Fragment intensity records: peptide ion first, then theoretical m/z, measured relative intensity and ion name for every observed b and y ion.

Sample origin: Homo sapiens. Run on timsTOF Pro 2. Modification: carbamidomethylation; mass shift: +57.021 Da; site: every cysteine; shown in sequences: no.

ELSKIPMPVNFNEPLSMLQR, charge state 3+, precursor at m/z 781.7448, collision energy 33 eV
243.134	290 "b2"
303.178	284 "y2"
416.262	176 "y3"
422.739	346 "y7(2+)"
448.749	216 "b8(2+)"
458.261	358 "b4"
487.260	329 "y8(2+)"
498.283	176 "b9(2+)"
544.282	431 "y9(2+)"
547.302	125 "y4"
555.305	255 "b10(2+)"
571.345	431 "b5"
617.816	494 "y10(2+)"
628.839	397 "b11(2+)"
634.334	465 "y5"
668.398	136 "b6"
747.418	272 "y6"
750.382	142 "b13(2+)"
772.898	301 "y13(2+)"
799.438	681 "b7"
838.418	165 "y14(2+)"
844.471	999 "y7"
886.945	363 "y15(2+)"
973.514	505 "y8"
995.559	295 "b9"
1051.050	136 "y18(2+)"
1087.556	363 "y9"
1109.602	392 "b10"
1234.625	210 "y10"
1256.671	62 "b11"
1348.668	125 "y11"
1447.736	136 "y12"
1499.756	57 "b13"
1544.789	182 "y13"

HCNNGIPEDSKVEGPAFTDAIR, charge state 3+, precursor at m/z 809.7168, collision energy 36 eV
298.097	734 "b2"
359.240	405 "y3"
412.140	607 "b3"
445.740	493 "y8(2+)"
474.251	379 "y9(2+)"
526.183	177 "b4"
575.315	493 "y5"
583.204	961 "b5"
588.306	126 "y11(2+)"
652.354	303 "y12(2+)"
676.307	607 "b12(2+)"
695.870	329 "y13(2+)"
696.288	721 "b6"
722.383	139 "y6"
740.828	873 "b13(2+)"
753.383	632 "y14(2+)"
769.339	341 "b14(2+)"
793.420	999 "y7"
866.431	658 "y16(2+)"
890.473	493 "y8"
947.495	367 "y9"
951.484	316 "y18(2+)"
1037.411	329 "b9"
1065.527	266 "y20(2+)"
1076.537	506 "y10"
1124.443	329 "b10"
1145.542	392 "y21(2+)"
1175.605	303 "y11"
1537.670	531 "b14"

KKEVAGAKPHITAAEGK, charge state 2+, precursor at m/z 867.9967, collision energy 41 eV
333.177	292 "y3"
386.240	999 "b3"
404.214	341 "y4"
475.251	268 "y5"
485.308	146 "b4"
556.345	901 "b5"
576.299	475 "y6"
684.404	292 "b7"
689.383	634 "y7"
812.499	122 "b8"
826.442	146 "y8"
923.495	122 "y9"
1046.611	305 "b10"
1122.627	122 "y11"
1159.695	731 "b11"
1179.648	585 "y12"
1250.685	305 "y13"
1331.779	317 "b13"
1402.817	146 "b14"
1478.796	134 "y15"

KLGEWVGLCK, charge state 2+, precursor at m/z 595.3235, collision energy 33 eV
242.186	252 "b2"
299.208	359 "b3"
307.143	999 "y2"
428.250	435 "b4"
477.249	579 "y4"
576.317	679 "y5"
614.330	366 "b5"
713.398	290 "b6"
762.397	236 "y6"
770.420	191 "b7"
883.504	618 "b8"
891.439	92 "y7"
948.461	755 "y8"
1043.534	480 "b9"
1061.545	549 "y9"

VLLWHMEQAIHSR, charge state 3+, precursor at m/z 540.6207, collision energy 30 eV
262.151	430 "y2"
399.210	394 "y3"
455.236	272 "b7(2+)"
486.240	631 "y8(2+)"
512.294	920 "y4"
512.323	736 "b4"
519.266	368 "b8(2+)"
554.769	999 "y9(2+)"
583.331	350 "y5"
647.809	421 "y10(2+)"
704.351	272 "y11(2+)"
711.390	579 "y6"
840.432	193 "y7"
909.465	88 "b7"
971.473	859 "y8"
1037.524	219 "b8"
1108.532	210 "y9"
1108.561	88 "b9"
1294.611	88 "y10"

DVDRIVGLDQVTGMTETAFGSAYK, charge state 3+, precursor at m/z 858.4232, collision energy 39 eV
310.176	195 "y2"
372.190	117 "y7(2+)"
381.213	426 "y3"
434.748	295 "b8(2+)"
468.245	282 "y4"
486.231	117 "b4"
487.235	104 "y9(2+)"
492.261	500 "b9(2+)"
525.267	999 "y5"
537.759	256 "y10(2+)"
556.291	391 "b10(2+)"
599.315	404 "b5"
603.279	187 "y11(2+)"
605.825	126 "b11(2+)"
656.349	195 "b12(2+)"
672.335	508 "y6"
682.314	204 "y13(2+)"
684.859	239 "b13(2+)"
698.383	921 "b6"
743.372	96 "y7"
750.380	226 "b14(2+)"
755.405	52 "b7"
844.420	248 "y8"
865.425	269 "b16(2+)"
868.489	261 "b8"
951.467	169 "b18(2+)"
973.463	256 "y9"
983.516	365 "b9"
1074.510	547 "y10"
1111.574	226 "b10"
1132.547	104 "b22(2+)"
1205.551	174 "y11"
1210.643	321 "b11"
1229.618	122 "y23(2+)"
1262.572	52 "y12"
1311.690	117 "b12"
1363.620	148 "y13"
1368.712	104 "b13"
1462.688	195 "y14"
1499.752	178 "b14"

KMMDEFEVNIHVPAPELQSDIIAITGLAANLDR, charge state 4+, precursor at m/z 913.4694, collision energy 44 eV
260.143	118 "b2"
522.296	458 "y10(2+)"
588.310	341 "y5"
635.253	317 "b5"
659.347	540 "y6"
737.347	540 "b12(2+)"
829.453	552 "y8"
930.500	364 "y9"
934.440	999 "b16(2+)"
990.982	306 "b17(2+)"
1043.584	505 "y10"
1114.621	623 "y11"
1156.040	870 "b20(2+)"
1212.582	423 "b21(2+)"
1361.185	552 "b24(2+)"
1455.817	317 "y14"

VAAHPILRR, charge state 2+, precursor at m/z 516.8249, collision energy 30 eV
379.209	246 "b4"
557.388	70 "y4"
654.441	999 "y5"
791.500	302 "y6"
858.531	77 "b8"

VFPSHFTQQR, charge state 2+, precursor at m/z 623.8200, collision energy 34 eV
431.236	655 "y3"
532.284	586 "y4"
568.288	999 "b5"
679.352	482 "y5"
816.411	333 "y6"
903.443	276 "y7"
1000.496	964 "y8"
1147.564	551 "y9"

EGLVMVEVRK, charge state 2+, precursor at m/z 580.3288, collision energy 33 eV
300.155	717 "b3"
399.224	267 "b4"
402.282	343 "y3"
531.325	999 "y4"
630.393	519 "y5"
761.434	671 "y6"
860.502	877 "y7"
973.586	290 "y8"
1013.545	198 "b9"

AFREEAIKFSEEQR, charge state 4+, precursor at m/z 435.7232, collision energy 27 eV
281.135	97 "y4(2+)"
303.178	575 "y2"
375.214	300 "b3"
409.214	310 "b7(2+)"
432.220	637 "y3"
462.233	504 "y7(2+)"
504.257	203 "b4"
546.795	469 "b9(2+)"
554.293	106 "y9(2+)"
561.263	460 "y4"
590.311	999 "b10(2+)"
633.299	424 "b5"
648.295	592 "y5"
654.833	239 "b11(2+)"
704.336	442 "b6"
795.363	345 "y6"
817.420	230 "b7"
923.458	186 "y7"
945.515	88 "b8"

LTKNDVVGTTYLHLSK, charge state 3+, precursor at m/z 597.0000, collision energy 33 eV
234.145	633 "y2"
343.234	297 "b3"
431.245	544 "y7(2+)"
484.288	999 "y4"
510.280	594 "y9(2+)"
572.304	702 "b5"
597.372	99 "y5"
671.372	524 "b6"
760.435	277 "y6"
770.441	455 "b7"
827.462	781 "b8"
861.483	910 "y7"
962.531	307 "y8"
1019.552	247 "y9"
1118.620	218 "y10"
1217.689	415 "y11"
1642.880	99 "b15"